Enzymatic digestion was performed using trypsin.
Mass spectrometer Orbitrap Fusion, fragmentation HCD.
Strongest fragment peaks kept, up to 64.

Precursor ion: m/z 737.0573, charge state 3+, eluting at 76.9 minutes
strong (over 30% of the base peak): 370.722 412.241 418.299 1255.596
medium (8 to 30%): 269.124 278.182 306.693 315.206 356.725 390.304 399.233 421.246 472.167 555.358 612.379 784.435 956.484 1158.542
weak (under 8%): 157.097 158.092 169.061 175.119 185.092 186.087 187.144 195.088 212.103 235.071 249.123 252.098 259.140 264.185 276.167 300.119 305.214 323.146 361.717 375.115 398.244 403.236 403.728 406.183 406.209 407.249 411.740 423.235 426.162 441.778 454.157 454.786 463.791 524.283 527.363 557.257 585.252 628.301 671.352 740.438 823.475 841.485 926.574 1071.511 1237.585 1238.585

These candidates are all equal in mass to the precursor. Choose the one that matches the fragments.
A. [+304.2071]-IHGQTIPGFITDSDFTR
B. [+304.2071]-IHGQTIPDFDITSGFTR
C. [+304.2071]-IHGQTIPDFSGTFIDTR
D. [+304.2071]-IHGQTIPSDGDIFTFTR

Answer: D ([+304.2071]-IHGQTIPSDGDIFTFTR). The matched b and y ions number 15 for A, 15 for B, 14 for C and 20 for D.

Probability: 0.99
Explained peaks:
internal-PS-CO 157.097
y1-NH3 158.092
y1 175.119
internal-PS 185.092
internal-GQ 186.087
internal-HG 195.088
internal-FT 249.123
y2-NH3 259.140
y2 276.167
b2(2+) 278.182
internal-PSD 300.119
whole tag 305.214
b3(2+) 306.693
internal-HGQ 323.146
b4-H2O(2+) 361.717
b4(2+) 370.722
internal-SDGD 375.115
a1 390.304
y3-NH3 406.209
b5-H2O(2+) 412.241
b1 418.299
b5(2+) 421.246
y3 423.235
internal-PSDGD 472.167
y4 524.283
a2 527.363
b2 555.358
internal-PSDGDI 585.252
b3 612.379
y11(2+) 628.301
y5 671.352
b4 740.438
y6 784.435
b5-H2O 823.475
b5 841.485
y8 956.484
y9 1071.511
y10 1158.542
y11-H2O 1237.585
y11-H2O iso1 1238.585
y11 1255.596